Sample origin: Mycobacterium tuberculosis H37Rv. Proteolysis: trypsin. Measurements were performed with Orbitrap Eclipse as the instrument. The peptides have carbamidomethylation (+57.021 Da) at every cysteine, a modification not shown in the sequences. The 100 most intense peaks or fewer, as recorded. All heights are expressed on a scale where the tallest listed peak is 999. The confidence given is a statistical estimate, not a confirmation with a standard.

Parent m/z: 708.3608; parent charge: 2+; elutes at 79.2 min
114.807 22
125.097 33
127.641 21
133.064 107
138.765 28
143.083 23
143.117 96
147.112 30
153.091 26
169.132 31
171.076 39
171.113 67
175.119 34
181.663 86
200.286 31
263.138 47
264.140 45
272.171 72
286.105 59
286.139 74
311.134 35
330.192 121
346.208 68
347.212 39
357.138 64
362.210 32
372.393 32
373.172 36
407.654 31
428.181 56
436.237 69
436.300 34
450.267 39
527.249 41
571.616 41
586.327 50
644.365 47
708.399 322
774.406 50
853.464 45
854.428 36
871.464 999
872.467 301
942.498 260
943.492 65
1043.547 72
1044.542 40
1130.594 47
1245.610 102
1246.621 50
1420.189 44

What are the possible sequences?
AVDSTAPTSSVQPR
Confidence in the match: secure, 99%
Could also be: none found

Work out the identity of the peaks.
871.464 y(8)
872.467 y(8) iso1
942.498 y(9)
1245.610 y(12)
143.117 a(2)
286.139 b(3)
272.171 y(2)
1043.547 y(10)
436.237 y(8) 2+
171.113 b(2)
774.406 y(7)
1246.621 y(12) iso1
586.327 y(5)
1130.594 y(11)
527.249 b(6)-H2O
1044.542 y(10) iso1
854.428 y(8)-NH3
373.172 b(4)
175.119 y(1)

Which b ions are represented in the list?
b2, b3 and b4.

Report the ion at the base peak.
That peak, m/z 871.464, is y(8): the last 8 residues (PTSSVQPR), charge 1+.

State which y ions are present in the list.
y1, y2, y5, y7, y8, y9, y10, y11 and y12.

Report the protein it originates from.
Transmembrane protein (Rv0029, P71599), residues 250 to 263.